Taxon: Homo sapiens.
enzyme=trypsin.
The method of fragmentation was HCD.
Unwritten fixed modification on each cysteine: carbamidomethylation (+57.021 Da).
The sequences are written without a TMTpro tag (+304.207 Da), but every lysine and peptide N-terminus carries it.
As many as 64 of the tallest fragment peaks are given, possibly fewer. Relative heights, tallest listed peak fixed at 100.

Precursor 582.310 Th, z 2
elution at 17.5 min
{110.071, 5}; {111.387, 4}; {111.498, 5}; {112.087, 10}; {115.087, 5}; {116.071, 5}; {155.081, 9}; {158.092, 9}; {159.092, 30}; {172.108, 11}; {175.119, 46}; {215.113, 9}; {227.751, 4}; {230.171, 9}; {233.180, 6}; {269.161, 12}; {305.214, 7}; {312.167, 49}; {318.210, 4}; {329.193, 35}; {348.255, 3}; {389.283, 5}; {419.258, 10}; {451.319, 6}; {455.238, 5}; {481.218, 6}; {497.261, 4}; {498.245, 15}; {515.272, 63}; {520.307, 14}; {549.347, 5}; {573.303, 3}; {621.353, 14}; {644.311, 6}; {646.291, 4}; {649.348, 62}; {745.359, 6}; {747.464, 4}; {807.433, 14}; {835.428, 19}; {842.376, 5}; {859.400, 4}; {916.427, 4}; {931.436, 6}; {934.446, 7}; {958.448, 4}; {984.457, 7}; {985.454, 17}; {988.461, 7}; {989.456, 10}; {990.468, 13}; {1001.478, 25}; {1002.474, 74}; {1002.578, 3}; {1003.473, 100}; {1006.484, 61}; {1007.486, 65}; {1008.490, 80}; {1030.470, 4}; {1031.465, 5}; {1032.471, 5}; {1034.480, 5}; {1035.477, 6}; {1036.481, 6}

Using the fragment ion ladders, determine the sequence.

The neutral mass is 1162.605 Da for the 2+ precursor at m/z 582.310.

y fragments, read from the C-terminus, starting with one water and one proton (19.018):
y1 175.119: +156.101 = R
y3 329.193: +154.074 = perhaps G + P (order unknown)
y4 515.272: +186.079 = W
y5 644.311: +129.039 = E
y6 745.359: +101.048 = T
Interval from the last y ion to the full peptide (MH+): 418.25 = N with the terminal +304.21

The b-ion series, read from the N-terminus, with a start of 1.007 (one proton):
b1 419.258: +418.251 = N with the terminal +304.21
b2 520.307: +101.049 = T
b3 649.348: +129.041 = E
b4 835.428: +186.080 = W
From the last b ion up to MH+ less water: 310.17 = an unassigned stretch

Sequence with mass gaps: NTEW[154.074 Da]R.

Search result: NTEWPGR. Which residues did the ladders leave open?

154.074 Da is PG, whose residues add up to 154.074.
The whole peptide comes to 1162.606 Da, against 1162.605 measured.

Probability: 99%
Fragment ions: {"y1": 175.119, "y3": 329.193, "y4": 515.272, "y5": 644.311, "y6": 745.359, "b1": 419.258, "b2": 520.307, "b3": 649.348, "b4": 835.428, "y1-NH3": 158.092, "y2-NH3": 215.113, "y3-NH3": 312.167, "y4-H2O": 497.261, "y4-NH3": 498.245, "a3": 621.353, "a4": 807.433, "p-H2O^2": 573.303, "R-NH3 immonium": 112.087, "W immonium": 159.092, "intact tag": 305.214}